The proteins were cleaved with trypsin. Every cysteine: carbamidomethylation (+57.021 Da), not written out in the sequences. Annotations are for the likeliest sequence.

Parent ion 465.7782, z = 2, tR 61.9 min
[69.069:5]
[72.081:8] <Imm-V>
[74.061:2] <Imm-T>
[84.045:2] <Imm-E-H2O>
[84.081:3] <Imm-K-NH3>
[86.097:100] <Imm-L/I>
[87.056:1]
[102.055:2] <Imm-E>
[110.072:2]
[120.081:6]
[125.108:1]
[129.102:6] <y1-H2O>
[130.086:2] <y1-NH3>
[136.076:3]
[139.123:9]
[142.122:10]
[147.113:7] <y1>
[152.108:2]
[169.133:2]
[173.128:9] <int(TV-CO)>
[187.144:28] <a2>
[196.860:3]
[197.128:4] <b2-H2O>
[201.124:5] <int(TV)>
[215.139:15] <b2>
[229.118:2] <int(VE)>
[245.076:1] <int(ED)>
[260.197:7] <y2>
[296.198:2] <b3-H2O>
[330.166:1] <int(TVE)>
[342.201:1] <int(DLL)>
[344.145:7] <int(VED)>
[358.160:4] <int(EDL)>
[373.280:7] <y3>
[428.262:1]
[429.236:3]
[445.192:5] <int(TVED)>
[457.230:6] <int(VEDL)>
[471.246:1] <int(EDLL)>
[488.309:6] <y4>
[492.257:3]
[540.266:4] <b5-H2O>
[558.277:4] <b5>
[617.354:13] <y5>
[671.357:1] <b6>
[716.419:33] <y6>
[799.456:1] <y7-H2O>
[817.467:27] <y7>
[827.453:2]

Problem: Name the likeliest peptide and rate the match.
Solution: ITVEDLLK (very strong, 99%)